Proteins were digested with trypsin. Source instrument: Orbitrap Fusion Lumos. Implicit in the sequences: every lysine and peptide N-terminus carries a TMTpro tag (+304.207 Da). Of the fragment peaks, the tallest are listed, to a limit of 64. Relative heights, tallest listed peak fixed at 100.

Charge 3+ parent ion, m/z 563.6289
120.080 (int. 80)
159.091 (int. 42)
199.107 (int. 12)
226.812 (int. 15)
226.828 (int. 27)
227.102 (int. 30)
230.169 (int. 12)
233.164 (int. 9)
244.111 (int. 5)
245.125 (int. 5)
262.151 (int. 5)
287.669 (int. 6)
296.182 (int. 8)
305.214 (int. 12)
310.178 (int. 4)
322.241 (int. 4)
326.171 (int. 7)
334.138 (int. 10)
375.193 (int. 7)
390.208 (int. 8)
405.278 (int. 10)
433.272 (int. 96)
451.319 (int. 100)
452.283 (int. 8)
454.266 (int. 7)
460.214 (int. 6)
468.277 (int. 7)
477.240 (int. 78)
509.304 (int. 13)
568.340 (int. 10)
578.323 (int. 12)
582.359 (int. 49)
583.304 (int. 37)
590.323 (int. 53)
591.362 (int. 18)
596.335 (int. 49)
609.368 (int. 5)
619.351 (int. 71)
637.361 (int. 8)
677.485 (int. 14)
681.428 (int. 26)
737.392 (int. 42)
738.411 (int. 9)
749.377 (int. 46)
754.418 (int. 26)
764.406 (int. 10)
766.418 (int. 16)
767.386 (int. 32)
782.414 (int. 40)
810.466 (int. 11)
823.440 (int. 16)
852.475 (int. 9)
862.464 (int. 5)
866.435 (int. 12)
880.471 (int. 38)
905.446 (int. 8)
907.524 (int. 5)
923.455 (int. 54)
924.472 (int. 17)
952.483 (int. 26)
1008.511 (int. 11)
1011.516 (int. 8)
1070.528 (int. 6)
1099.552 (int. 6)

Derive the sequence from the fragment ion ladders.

The 3+ precursor at m/z 563.6289 corresponds to a neutral mass of 1687.865 Da.

Reading from the C-terminal end, the y series starts at water plus a proton (19.018):
y2 262.151: +243.133 = a gap that could be R + S
y3 390.208: +128.057 = Q
y4 477.240: +87.032 = S
y5 590.323: +113.083 = L/I
y6 737.392: +147.069 = F
y7 866.435: +129.043 = E
y8 923.455: +57.020 = G
y9 1070.528: +147.073 = F
Delta mass, final y ion to intact peptide (MH+): 618.34 = a gap that could be Q + W, after taking off the terminal +304.21

b series, reading in from the N-terminus, initial value a proton (1.007):
b1 433.272: +432.265 = Q with the terminal +304.21
b2 619.351: +186.079 = W
b3 766.418: +147.067 = F
b4 823.440: +57.022 = G
b5 952.483: +129.043 = E
b6 1099.552: +147.069 = F

Reading, N- to C-terminus: QWFGEFLSQ<243.133> (unresolved stretches are given as masses). L = Leu or Ile.

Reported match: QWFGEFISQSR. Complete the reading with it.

243.133: SR, 243.133 by calculation
Peptide mass: 1687.864 Da (calculated).

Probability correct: 0.99
Peak identities:
- immonium F, 120.080
- immonium W, 159.091
- y2-NH3, 245.125
- y2, 262.151
- intact tag, 305.214
- internal-FGE, 334.138
- y3, 390.208
- a1, 405.278
- b1, 433.272
- y4-NH3, 460.214
- y4, 477.240
- y5, 590.323
- a2, 591.362
- b2, 619.351
- y6, 737.392
- b3, 766.418
- b4, 823.440
- y7, 866.435
- y8-H2O, 905.446
- y8, 923.455
- b5, 952.483
- y9, 1070.528
- b6, 1099.552
Probable second peptide in the scan: FGSWPEVMK/3 at m/z 563.65, with y1 451.319, b2 509.304, y2 582.359, b3 596.335, y3 681.428, b4 782.414, y4 810.466, y5 907.524, b6 1008.511